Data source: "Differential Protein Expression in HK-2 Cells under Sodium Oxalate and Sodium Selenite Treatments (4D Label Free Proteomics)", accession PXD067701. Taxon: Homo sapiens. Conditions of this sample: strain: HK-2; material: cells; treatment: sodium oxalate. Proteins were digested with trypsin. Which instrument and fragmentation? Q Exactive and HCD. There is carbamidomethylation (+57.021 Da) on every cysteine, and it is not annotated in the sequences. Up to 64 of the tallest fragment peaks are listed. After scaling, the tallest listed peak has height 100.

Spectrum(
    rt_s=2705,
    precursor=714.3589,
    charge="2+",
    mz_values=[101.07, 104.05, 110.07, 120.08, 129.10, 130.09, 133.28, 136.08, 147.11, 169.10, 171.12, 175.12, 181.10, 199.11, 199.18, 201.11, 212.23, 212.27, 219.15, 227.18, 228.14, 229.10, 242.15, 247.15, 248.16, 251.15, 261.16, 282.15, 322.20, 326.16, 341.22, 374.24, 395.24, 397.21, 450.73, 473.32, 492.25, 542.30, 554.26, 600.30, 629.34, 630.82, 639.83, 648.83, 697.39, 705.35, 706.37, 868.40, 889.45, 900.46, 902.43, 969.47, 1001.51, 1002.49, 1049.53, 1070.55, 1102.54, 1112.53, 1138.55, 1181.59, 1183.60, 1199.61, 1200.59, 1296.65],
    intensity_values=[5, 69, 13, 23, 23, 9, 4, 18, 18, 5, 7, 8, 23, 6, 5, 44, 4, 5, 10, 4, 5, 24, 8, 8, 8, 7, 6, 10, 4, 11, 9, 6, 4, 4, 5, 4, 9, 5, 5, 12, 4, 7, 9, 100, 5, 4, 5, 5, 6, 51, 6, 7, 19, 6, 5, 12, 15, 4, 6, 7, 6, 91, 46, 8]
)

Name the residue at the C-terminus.
Lysine, i.e. K.

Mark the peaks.
147.11 y1, 248.16 y2, 395.24 y3, 542.30 y4, 629.34 y5, 900.46 y8, 450.73 y8 2+, 1001.51 y9, 1102.54 y10, 1199.61 y11, 600.30 y11 2+, 1296.65 y12, 648.83 y12 2+, 229.10 b2, 326.16 b3, 129.10 y1-H2O, 130.09 y1-NH3, 492.25 y9-H2O 2+, 1181.59 y11-H2O, 639.83 y12-H2O 2+, 868.40 b9-H2O, 201.11 a2, 705.35 precursor-H2O 2+, 171.12 internal PT-CO, 181.10 internal PT-H2O, 199.11 internal PT, 397.21 internal PPTT, 104.05 immonium M, 120.08 immonium F

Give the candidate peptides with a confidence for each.
MPPTTPSSSFFTK
Chance of being right: 99%